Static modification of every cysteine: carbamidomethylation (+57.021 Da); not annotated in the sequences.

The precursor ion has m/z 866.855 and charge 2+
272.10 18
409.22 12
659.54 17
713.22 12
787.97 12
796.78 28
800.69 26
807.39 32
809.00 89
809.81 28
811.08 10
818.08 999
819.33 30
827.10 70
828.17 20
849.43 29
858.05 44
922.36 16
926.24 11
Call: ARGS[Phospho]EDDDAQAQHPR
ID confidence: 75%
Marked peaks: 818.08 [prec-98^2]; 807.39 [y_7]; 272.10 [y_2]; 409.22 [y_3]; 713.22 [b_7-98]; 926.24 [b_8]

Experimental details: Enzymatic digestion was performed using trypsin. Ions fragmented via HCD. Low-resolution MS/MS; allow 0.5 m/z on fragment masses.